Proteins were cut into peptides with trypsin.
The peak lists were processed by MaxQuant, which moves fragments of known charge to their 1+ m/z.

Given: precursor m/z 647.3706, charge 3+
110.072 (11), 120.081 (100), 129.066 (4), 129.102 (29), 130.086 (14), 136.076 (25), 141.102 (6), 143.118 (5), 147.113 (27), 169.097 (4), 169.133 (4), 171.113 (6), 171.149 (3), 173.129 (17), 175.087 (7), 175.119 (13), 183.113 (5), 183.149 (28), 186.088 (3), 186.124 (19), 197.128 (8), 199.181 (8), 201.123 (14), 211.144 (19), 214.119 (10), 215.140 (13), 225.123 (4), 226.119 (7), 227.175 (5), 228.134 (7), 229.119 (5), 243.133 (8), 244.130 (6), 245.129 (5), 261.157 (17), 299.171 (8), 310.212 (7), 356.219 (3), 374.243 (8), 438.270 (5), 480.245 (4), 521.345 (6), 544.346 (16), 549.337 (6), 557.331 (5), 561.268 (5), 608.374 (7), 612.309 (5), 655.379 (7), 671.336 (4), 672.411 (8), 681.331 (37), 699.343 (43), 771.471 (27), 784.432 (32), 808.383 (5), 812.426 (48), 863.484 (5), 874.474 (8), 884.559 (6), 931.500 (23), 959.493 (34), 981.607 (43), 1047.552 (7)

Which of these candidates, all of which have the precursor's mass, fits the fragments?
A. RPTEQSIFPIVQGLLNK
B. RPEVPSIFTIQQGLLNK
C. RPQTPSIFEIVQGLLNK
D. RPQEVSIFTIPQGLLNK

A fits best. Matched b and y ions: 13 for A, 5 for B, 7 for C and 5 for D.

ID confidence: 99%
Identified fragments:
120.081,imm F
129.102,y1-H2O
130.086,y1-NH3
143.118,int GL-CO
147.113,y1
171.113,int GL
173.129,int SI-CO
183.113,int SI-H2O
183.149,int PI-CO
186.088,int QG
199.181,int LL-CO
201.123,int SI
211.144,int PI
227.175,int LL
228.134,int VQ
244.130,y2-NH3
245.129,int FP
261.157,y2
299.171,int QGL
310.212,int PIV
374.243,y3
438.270,int PIVQ
480.245,b8++
544.346,y5
608.374,int PIVQGL
612.309,b5
655.379,y6-NH3
672.411,y6
681.331,b6-H2O
699.343,b6
771.471,y7
784.432,a7
812.426,b7
884.559,y8
931.500,a8
959.493,b8
981.607,y9